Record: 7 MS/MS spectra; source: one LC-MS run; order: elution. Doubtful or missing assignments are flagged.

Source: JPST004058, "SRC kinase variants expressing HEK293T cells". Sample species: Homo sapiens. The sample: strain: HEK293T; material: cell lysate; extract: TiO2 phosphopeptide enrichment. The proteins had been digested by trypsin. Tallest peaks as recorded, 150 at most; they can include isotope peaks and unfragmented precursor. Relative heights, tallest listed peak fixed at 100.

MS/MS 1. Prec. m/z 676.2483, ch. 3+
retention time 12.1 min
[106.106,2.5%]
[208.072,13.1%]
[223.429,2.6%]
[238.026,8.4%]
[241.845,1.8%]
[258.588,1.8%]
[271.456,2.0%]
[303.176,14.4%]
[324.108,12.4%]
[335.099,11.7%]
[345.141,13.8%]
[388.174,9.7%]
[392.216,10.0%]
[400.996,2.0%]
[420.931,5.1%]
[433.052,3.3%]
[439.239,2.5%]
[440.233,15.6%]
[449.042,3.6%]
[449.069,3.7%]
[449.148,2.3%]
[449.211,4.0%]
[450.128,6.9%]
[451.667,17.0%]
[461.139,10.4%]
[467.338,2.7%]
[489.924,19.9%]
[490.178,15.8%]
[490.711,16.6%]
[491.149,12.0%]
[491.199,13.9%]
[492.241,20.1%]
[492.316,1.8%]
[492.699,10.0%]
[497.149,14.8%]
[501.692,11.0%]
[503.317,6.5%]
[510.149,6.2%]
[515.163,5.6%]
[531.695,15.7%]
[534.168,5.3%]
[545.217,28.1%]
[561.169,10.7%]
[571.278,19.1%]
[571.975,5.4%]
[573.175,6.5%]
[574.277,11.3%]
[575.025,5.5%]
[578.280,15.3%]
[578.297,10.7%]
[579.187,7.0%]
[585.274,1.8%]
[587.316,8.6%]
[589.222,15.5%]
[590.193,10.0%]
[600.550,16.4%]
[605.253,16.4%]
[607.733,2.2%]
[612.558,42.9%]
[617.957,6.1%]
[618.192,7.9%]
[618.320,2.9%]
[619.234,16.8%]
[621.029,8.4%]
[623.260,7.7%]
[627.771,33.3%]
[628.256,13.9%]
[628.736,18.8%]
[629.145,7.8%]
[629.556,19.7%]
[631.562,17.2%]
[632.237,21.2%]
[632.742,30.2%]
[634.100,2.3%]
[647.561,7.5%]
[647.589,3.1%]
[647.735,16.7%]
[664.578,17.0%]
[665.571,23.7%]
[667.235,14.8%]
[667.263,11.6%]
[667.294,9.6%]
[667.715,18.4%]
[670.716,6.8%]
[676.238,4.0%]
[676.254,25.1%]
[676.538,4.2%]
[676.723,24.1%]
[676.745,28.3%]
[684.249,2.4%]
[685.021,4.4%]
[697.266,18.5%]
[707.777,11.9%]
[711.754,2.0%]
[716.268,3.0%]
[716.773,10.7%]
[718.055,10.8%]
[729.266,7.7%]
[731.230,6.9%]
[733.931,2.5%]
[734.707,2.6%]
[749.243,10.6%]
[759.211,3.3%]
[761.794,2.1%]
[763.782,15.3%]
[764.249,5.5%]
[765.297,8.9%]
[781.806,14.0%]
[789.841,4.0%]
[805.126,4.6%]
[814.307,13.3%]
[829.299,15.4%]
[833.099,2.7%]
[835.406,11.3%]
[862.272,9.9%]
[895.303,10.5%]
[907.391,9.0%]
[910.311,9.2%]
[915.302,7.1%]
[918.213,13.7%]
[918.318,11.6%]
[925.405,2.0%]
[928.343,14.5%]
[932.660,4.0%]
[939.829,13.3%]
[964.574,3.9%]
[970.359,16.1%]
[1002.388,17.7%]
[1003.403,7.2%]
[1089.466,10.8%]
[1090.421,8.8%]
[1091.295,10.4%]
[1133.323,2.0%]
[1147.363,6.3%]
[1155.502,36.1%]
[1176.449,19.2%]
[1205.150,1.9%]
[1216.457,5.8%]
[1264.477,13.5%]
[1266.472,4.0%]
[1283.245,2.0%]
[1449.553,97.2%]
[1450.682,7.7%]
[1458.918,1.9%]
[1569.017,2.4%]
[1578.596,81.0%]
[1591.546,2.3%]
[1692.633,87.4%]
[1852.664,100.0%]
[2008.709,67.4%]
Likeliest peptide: SSC[Carbamidomethyl]NEGESSSTSY[Phospho]MHQR (confident)
Theoretical neutral mass: 2025.7194 Da
Share of listed intensity explained: 33%
Peak annotations: 303.176 is y2, 335.099 is b3, 440.233 is y3, 449.148 is b4, 492.699 is y7-H2O++, 501.692 is y7++, 545.217 is y8++, 561.169 is b5-NH3, 571.278 is y4, 618.192 is b6-NH3, 632.237 is y10++, 632.742 is y10++ 13C, 716.268 is y12-H2O++, 716.773 is y12-NH3++, 764.249 is b7, 814.307 is y5, 918.318 is y15-NH3++, 970.359 is y16++, 1002.388 is y7, 1176.449 is y9, 1449.553 is y12, 1578.596 is y13, 1692.633 is y14, 1852.664 is y15

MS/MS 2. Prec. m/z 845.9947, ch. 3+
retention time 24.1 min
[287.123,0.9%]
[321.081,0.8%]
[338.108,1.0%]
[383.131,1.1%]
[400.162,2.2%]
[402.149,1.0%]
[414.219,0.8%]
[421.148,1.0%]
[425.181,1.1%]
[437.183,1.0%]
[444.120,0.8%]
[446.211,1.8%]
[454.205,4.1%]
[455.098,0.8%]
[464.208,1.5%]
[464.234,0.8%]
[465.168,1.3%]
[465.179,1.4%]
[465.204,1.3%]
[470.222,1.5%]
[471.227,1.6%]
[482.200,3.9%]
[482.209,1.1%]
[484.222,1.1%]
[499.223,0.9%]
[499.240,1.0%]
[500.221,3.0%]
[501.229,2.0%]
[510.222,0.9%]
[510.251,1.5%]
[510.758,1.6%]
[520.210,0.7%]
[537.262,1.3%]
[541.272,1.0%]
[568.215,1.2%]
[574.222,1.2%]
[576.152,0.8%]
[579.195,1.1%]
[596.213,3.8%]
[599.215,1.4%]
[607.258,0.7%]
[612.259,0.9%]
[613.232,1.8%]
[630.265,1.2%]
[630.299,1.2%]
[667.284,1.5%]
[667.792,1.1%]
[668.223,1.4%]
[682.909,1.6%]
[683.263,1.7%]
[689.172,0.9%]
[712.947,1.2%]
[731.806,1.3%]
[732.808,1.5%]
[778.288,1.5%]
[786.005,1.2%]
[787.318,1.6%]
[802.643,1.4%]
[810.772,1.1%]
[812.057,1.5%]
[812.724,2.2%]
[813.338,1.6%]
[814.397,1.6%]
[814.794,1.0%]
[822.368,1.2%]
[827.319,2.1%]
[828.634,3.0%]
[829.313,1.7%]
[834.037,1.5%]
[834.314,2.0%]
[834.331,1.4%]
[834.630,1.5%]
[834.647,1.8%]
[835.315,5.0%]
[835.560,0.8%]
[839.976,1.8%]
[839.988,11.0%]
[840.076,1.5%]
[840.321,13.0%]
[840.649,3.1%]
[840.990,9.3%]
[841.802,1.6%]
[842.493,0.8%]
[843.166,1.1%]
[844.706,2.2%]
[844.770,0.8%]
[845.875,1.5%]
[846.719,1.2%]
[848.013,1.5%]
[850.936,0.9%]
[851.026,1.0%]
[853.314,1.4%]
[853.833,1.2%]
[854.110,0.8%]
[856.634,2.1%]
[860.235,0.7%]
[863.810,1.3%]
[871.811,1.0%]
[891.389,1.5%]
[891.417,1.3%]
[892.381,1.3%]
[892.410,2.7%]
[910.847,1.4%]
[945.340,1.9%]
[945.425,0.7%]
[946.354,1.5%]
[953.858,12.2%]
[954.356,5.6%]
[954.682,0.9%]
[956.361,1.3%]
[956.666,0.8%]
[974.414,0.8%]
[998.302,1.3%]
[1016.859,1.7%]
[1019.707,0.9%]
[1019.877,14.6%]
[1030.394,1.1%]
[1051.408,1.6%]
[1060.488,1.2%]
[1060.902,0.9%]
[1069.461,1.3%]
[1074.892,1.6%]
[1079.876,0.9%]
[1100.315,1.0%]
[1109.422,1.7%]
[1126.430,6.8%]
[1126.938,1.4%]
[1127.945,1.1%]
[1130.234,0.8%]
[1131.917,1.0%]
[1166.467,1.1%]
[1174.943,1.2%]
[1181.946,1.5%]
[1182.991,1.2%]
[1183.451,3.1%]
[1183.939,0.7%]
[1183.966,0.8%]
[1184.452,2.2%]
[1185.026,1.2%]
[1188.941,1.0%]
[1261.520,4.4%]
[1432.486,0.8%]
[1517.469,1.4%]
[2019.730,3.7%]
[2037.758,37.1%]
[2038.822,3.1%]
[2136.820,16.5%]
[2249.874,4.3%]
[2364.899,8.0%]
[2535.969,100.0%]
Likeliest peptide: GNNNVMSNY[Phospho]EAY[Phospho]KPSTGAMGDR (fairly confident)
Theoretical neutral mass: 2534.9597 Da
Share of listed intensity explained: 55%
Peak annotations: 383.131 is b4-NH3, 400.162 is b4, 444.120 is internal Y[Phospho]EA, 446.211 is y9++, 471.227 is a5, 482.200 is b5-NH3, 499.223 is b5, 510.251 is y10++, 510.758 is y10++ 13C, 576.152 is internal MSNY[Phospho], 612.259 is b6-H2O, 613.232 is b6-NH3, 630.265 is b6, 667.284 is y12++, 667.792 is y12++ 13C, 731.806 is y13++, 813.338 is parent-H3PO4+++, 839.988 is parent-H2O+++, 840.321 is parent-H2O+++ 13C, 840.649 is parent-H2O+++ 13C2, 853.314 is y14++, 871.811 is b14++, 891.389 is y9, 945.340 is y16-NH3++, 953.858 is y16++, 954.356 is y16++ 13C, 1517.469 is b12, 2019.730 is y17-H2O, 2037.758 is y17, 2136.820 is y18, 2364.899 is y20, 2535.969 is parent

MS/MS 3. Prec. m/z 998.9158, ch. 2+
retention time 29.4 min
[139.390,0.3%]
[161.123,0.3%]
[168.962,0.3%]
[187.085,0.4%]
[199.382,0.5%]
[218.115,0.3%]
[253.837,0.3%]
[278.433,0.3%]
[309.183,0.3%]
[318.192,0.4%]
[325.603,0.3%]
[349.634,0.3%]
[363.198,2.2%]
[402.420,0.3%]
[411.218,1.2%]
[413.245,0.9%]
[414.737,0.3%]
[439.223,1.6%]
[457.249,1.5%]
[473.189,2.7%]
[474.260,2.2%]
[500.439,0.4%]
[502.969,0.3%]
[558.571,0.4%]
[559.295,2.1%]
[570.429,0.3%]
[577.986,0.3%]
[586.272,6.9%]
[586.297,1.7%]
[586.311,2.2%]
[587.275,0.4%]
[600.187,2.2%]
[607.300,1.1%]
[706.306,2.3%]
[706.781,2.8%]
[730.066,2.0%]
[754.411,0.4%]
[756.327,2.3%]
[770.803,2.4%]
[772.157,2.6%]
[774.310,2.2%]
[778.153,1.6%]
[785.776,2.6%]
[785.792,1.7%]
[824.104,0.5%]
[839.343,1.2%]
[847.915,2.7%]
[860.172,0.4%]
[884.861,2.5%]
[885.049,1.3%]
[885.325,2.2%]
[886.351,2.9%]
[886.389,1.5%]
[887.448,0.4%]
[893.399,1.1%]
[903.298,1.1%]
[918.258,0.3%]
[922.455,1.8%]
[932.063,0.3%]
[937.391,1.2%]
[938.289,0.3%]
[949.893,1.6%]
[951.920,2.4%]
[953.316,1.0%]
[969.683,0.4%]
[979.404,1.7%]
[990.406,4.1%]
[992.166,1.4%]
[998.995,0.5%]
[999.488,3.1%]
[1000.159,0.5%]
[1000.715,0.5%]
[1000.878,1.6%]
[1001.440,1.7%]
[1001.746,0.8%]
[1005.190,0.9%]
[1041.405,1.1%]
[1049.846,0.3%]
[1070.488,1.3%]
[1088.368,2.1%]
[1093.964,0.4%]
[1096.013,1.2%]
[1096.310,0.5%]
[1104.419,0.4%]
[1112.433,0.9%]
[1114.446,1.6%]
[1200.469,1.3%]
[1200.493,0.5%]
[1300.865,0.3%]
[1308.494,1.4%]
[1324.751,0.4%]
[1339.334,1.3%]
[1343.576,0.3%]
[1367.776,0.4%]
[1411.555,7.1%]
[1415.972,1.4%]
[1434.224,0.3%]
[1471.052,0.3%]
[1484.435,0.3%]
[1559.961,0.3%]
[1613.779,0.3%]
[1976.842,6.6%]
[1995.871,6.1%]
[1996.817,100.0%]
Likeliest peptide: LDVEEPDSANSS[Phospho]FYSTR (doubtful); else LDVEEPDSANS[Phospho]SFYSTR (doubtful); else LDVEEPDSANSSFY[Phospho]STR (doubtful)
The site of the modification is ambiguous.
Peak annotations, assuming the first: 363.198 is y3, 439.223 is b4-H2O, 586.272 is b5, 587.275 is b5 13C, 770.803 is y13++, 884.861 is y15++, 990.406 is parent-NH3++, 1041.405 is y8, 1112.433 is y9, 1411.555 is y12, 1996.817 is parent

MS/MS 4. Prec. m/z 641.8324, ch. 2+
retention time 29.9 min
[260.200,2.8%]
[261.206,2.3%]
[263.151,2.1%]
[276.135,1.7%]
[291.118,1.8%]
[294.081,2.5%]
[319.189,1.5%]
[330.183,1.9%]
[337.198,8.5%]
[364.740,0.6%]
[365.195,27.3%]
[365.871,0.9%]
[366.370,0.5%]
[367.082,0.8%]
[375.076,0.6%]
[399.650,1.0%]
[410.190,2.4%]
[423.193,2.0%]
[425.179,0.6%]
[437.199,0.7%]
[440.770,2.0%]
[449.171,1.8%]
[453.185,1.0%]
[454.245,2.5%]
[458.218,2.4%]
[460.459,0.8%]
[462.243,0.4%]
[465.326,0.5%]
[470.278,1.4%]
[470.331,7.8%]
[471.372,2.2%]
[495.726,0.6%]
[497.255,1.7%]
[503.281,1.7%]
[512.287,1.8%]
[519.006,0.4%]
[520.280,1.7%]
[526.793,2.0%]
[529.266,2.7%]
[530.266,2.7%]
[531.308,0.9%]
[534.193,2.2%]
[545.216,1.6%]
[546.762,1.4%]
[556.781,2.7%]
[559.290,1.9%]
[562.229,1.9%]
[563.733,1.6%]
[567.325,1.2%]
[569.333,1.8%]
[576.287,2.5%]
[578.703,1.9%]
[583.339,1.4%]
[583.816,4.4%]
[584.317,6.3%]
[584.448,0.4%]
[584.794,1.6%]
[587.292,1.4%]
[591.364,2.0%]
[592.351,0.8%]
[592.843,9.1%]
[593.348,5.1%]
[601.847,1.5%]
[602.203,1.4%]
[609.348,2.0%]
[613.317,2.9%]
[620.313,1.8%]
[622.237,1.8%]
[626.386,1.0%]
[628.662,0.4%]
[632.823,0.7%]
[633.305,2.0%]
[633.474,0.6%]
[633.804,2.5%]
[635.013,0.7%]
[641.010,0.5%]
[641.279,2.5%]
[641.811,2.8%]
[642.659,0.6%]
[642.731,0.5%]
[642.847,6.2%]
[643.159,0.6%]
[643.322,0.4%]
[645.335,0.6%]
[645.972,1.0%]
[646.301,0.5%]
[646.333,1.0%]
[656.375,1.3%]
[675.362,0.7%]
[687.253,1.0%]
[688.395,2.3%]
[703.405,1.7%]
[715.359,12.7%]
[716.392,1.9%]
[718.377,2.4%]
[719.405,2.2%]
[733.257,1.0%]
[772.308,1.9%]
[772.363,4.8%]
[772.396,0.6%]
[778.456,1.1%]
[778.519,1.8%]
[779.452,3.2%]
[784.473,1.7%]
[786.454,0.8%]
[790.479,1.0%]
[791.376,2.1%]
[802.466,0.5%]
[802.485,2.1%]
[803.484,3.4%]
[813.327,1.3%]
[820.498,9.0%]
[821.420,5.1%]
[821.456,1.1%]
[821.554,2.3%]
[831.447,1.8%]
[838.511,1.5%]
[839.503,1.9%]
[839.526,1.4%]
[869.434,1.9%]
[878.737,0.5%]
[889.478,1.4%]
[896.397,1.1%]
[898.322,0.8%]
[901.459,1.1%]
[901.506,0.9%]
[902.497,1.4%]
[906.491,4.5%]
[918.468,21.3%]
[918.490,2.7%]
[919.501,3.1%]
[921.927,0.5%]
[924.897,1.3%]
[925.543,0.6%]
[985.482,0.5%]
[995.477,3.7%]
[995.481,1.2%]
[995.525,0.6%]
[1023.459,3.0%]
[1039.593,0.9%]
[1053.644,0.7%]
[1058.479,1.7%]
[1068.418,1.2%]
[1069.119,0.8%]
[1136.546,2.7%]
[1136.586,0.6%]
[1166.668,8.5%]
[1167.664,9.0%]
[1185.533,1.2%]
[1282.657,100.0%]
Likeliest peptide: GLGHPPSS[Phospho]PLLK (fairly confident)
Theoretical neutral mass: 1281.6482 Da
Share of listed intensity explained: 53%
Peak annotations: 260.200 is y2, 337.198 is a4, 365.195 is b4, 462.243 is b5, 470.331 is y4, 556.781 is y10++, 559.290 is b6, 562.229 is internal PSS[Phospho]PL, 592.843 is parent-H3PO4++, 593.348 is parent-H3PO4++ 13C, 613.317 is y11++, 620.313 is y5-NH3, 626.386 is y6-H3PO4, 632.823 is parent-H2O++, 633.305 is parent-NH3++, 633.804 is parent-NH3++ 13C, 646.333 is b7, 715.359 is b8-H3PO4, 813.327 is b8, 820.498 is y8-H3PO4, 821.420 is y7, 901.459 is y8-NH3, 918.468 is y8, 1023.459 is b10, 1136.546 is b11, 1282.657 is parent

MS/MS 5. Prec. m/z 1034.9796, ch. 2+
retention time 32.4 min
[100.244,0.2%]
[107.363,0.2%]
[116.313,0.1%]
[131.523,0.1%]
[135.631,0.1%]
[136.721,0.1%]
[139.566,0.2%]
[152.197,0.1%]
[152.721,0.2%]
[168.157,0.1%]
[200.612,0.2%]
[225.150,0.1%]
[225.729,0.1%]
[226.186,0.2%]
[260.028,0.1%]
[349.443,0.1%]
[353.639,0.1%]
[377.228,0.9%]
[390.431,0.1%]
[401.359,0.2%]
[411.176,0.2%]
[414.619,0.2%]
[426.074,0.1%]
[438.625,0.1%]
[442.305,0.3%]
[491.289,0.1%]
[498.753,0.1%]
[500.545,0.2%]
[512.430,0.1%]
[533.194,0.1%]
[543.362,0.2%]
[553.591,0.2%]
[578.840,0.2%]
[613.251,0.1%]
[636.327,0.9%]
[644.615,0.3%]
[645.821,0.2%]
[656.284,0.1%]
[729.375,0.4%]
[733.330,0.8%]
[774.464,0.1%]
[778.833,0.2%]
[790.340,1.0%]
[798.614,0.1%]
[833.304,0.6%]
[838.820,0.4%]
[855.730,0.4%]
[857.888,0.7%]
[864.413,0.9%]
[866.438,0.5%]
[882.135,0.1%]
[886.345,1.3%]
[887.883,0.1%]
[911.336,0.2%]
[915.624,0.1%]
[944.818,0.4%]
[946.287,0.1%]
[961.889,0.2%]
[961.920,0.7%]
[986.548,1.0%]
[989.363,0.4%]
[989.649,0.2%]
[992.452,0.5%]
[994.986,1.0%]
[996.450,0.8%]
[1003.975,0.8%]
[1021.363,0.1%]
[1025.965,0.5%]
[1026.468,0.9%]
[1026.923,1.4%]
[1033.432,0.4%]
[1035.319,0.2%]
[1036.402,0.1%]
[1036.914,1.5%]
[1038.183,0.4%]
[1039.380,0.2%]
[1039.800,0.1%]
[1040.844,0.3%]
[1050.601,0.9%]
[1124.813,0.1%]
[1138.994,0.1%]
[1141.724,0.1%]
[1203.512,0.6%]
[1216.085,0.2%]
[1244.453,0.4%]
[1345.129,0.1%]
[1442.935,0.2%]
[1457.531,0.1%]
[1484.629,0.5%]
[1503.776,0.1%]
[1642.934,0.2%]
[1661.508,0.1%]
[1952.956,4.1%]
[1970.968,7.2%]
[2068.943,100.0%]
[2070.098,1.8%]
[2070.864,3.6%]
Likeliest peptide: GSVILDSGHLS[Phospho]TASSSDDLK (doubtful); else GSVILDSGHLSTASSS[Phospho]DDLK (doubtful); else GSVILDSGHLSTAS[Phospho]SSDDLK (doubtful); else GSVILDSGHLSTASS[Phospho]SDDLK (doubtful)
The site of the modification is ambiguous.
Peak annotations, assuming the first: 729.375 is b8, 733.330 is y7-H2O, 790.340 is b16++, 864.413 is y17-H3PO4++, 866.438 is b9, 961.920 is b19++, 992.452 is y10-H3PO4, 1025.965 is parent-H2O++, 1026.468 is parent-NH3++, 1203.512 is y11, 1484.629 is y14, 2068.943 is parent

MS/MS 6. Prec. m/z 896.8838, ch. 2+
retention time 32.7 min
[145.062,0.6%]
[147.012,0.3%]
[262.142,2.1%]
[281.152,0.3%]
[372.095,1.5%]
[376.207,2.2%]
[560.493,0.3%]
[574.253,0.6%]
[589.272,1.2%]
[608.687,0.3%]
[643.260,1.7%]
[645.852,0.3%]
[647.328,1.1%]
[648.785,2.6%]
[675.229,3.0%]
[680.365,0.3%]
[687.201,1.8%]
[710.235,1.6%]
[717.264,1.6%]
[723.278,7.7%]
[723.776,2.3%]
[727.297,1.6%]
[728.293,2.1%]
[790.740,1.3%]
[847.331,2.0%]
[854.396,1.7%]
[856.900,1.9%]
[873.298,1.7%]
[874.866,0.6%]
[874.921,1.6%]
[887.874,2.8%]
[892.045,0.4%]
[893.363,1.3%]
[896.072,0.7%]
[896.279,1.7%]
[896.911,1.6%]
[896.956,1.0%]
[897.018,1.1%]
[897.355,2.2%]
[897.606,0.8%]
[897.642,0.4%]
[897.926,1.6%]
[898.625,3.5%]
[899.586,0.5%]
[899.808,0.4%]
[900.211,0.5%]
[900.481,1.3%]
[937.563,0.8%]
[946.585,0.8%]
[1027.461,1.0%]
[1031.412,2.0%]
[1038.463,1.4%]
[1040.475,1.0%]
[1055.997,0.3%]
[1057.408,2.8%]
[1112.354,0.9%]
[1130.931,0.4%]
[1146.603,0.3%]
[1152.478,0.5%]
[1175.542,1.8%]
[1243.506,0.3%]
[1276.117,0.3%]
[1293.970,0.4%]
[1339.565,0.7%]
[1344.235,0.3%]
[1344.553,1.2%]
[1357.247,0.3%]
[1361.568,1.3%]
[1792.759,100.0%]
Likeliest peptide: GY[Phospho]AFVHFETQEAADK (fairly confident)
Theoretical neutral mass: 1791.7505 Da
Share of listed intensity explained: 4%
Peak annotations: 262.142 is y2, 372.095 is b3, 1031.412 is b8, 1175.542 is y10

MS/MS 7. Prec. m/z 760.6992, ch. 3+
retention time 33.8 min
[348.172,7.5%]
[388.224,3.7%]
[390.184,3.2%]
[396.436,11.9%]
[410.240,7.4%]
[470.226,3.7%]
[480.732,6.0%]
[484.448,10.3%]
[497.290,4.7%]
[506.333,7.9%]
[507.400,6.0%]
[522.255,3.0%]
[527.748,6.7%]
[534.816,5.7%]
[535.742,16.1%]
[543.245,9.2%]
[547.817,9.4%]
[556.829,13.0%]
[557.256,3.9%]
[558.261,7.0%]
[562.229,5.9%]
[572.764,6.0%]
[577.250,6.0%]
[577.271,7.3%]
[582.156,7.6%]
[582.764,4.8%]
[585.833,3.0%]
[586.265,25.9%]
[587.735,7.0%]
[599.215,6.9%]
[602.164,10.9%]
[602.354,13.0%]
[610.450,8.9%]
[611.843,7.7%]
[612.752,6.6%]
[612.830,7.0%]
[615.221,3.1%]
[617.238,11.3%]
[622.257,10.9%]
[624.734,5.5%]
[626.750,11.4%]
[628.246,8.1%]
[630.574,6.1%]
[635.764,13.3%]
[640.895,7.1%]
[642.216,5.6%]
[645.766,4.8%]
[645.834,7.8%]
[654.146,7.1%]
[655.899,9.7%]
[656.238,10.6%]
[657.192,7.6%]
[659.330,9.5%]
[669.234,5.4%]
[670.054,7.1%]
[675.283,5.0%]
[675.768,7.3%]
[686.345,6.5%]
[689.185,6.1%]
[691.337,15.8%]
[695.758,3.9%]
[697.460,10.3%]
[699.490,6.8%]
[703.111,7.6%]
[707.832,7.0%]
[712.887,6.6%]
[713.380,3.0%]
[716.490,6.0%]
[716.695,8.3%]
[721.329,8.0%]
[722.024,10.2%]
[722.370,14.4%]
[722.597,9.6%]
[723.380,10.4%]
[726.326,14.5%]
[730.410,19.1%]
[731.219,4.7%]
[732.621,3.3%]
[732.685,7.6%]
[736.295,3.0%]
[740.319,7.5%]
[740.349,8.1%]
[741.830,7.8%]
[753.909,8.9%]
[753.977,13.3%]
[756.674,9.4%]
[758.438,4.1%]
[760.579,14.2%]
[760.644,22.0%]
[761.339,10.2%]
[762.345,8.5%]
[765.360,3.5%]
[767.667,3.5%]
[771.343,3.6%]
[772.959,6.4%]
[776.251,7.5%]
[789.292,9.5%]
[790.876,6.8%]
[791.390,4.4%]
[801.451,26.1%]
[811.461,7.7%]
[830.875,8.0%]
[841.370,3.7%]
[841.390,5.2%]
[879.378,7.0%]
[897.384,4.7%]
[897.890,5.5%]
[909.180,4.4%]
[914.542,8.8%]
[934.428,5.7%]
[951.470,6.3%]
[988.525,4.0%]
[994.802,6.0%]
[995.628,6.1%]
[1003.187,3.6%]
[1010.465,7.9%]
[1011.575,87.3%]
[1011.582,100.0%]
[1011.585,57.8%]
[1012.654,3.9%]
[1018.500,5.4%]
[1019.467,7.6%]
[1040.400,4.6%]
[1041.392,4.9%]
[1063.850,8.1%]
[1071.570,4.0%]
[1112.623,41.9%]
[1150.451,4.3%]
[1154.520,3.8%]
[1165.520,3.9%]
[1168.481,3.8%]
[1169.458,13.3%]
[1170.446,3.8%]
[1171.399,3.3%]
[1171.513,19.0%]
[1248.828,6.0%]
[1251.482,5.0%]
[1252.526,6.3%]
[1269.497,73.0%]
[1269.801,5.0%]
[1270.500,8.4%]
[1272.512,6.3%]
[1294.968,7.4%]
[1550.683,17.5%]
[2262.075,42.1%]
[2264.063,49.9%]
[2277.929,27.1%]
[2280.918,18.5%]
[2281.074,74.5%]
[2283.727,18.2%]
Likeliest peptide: KDPESSGS[Phospho]ATQTPLAQDINIK (doubtful); else KDPES[Phospho]SGSATQTPLAQDINIK (doubtful); else KDPESS[Phospho]GSATQTPLAQDINIK (doubtful); else KDPESSGSAT[Phospho]QTPLAQDINIK (doubtful)
The site of the modification is ambiguous.
Peak annotations, assuming the first: 410.240 is internal PLAQ, 470.226 is b4, 497.290 is y9-H2O++, 535.742 is b11-H3PO4++, 547.817 is y10-H2O++, 556.829 is y10++, 557.256 is b5, 586.265 is b12-H3PO4++, 602.354 is y5, 611.843 is y11-H2O++, 626.750 is b12-NH3++, 691.337 is b14-H3PO4++, 713.380 is y6-NH3, 730.410 is y6, 740.319 is b14++, 790.876 is b16-H3PO4++, 801.451 is y7, 830.875 is b16-H2O++, 841.370 is b9-H3PO4, 897.384 is b17++, 897.890 is b17++ 13C, 914.542 is y8, 1010.465 is y19-NH3++, 1011.582 is y9, 1018.500 is b20-H3PO4++, 1040.400 is b10, 1112.623 is y10, 1150.451 is b11-H2O, 1171.513 is b12-H3PO4, 1251.482 is b12-H2O, 1269.497 is b12, 1270.500 is b12 13C, 1550.683 is b15